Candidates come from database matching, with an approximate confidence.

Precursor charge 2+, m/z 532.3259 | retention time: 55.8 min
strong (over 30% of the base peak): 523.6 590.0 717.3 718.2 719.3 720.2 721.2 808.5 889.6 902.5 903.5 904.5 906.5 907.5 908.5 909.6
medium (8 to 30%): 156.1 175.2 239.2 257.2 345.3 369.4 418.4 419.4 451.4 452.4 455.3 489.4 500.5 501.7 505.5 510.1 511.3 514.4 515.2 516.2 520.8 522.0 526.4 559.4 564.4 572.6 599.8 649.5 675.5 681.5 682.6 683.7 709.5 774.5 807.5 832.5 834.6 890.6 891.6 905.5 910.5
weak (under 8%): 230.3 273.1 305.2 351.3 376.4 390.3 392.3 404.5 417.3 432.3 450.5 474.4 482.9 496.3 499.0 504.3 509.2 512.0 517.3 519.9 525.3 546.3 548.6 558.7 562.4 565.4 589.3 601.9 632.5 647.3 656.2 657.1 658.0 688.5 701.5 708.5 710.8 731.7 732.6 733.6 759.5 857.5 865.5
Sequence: [TMTpro]-ALTELGR
Match confidence: 65%
Next best: another sequence or form (35%)
Labelled peaks:
175.2,y1
345.3,y3
376.4,b1
474.4,y4
489.4,b2
523.6,precursor-H2O^2
562.4,a3
688.5,y6
701.5,b4-H2O
832.5,b5
889.6,b6
890.6,b6 iso1

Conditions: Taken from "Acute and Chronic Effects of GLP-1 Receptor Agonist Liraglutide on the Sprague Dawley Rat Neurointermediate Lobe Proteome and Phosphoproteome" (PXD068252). Organism(s): Rattus norvegicus. The sample: material: neurointermediate lobe of pituitary; strain: Sprague Dawley; fraction: 10. The protease used was trypsin. How were the spectra acquired? On Orbitrap Fusion Lumos, using CID. Fragment masses are of low resolution, good to about 0.5 m/z.